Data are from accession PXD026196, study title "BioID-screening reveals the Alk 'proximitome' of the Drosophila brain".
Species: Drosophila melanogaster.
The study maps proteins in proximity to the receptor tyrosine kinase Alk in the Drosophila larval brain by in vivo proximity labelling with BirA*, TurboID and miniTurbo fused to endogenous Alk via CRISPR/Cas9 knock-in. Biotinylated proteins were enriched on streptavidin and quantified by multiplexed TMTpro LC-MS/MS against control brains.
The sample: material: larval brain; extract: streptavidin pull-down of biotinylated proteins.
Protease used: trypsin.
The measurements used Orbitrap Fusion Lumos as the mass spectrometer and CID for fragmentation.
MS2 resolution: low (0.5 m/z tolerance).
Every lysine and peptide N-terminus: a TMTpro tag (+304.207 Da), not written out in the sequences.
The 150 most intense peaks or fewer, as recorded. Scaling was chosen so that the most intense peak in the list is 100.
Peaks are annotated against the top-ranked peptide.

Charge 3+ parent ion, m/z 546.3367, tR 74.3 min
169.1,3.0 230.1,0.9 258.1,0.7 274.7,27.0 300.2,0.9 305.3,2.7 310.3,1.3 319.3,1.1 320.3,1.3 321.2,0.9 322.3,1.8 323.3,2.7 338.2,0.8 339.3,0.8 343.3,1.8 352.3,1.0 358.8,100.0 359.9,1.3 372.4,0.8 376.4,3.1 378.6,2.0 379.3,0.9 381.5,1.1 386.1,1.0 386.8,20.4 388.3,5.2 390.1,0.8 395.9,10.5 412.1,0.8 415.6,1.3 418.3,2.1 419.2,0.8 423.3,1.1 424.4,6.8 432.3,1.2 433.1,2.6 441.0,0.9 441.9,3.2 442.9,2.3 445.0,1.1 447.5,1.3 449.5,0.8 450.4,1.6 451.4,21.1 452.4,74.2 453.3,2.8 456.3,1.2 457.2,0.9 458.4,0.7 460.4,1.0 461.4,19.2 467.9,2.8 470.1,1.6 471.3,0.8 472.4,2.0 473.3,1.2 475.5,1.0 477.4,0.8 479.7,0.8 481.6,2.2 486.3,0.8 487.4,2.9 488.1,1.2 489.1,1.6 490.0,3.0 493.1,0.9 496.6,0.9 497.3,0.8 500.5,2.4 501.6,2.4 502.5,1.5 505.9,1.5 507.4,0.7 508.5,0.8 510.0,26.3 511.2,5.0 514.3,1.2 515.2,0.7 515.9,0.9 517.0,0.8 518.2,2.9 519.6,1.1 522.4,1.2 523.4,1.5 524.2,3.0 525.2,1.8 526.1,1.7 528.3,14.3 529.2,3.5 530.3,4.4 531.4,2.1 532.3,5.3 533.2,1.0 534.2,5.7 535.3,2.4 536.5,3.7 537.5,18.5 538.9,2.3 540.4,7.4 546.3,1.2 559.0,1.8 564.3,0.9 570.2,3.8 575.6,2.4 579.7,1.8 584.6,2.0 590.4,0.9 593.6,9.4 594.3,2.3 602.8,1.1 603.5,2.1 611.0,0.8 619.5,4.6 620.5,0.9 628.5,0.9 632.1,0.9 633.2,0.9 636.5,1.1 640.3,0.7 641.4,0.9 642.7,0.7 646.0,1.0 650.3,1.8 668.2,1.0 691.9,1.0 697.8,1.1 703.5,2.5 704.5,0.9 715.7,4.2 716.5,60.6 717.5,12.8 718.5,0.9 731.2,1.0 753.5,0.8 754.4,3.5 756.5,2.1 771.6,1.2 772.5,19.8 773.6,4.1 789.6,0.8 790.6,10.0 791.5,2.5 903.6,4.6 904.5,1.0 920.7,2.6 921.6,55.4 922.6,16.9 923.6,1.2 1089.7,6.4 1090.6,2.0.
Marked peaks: 451.4 = y1 | 274.7 = y2(2+) | 619.5 = y3 | 716.5 = y4 | 358.8 = y4(2+) | 424.4 = y5(2+) | 467.9 = y6(2+) | 376.4 = b1 | 703.5 = b4 | 790.6 = b5 | 395.9 = b5(2+) | 921.6 = b6 | 510.0 = b7(2+) | 1089.7 = b8 | 772.5 = b5-H2O | 386.8 = b5-H2O(2+) | 903.6 = b6-H2O | 452.4 = b6-H2O(2+) | 461.4 = a2 or b6(2+) | 620.5 = y3+i | 704.5 = b4+i | 717.5 = y4+i | 773.6 = b5-H2O+i | 791.5 = b5+i | 904.5 = b6-H2O+i | 922.6 = b6+i | 1090.6 = b8+i
Putative peptide: AITLSMPAPK (99%)
Mods: only the fixed ones
Molecular formula: C62[13C]14H131N13[15N]4O19S
Calculated mass: 1635.9879 Da
Bonds covered: 7 of 9
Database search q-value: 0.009
Source protein: Ankyrin 2, isoform U (Ank2, M9MRX4)
Protein's organism: Drosophila melanogaster
Order not shown by the fragments: I2-L4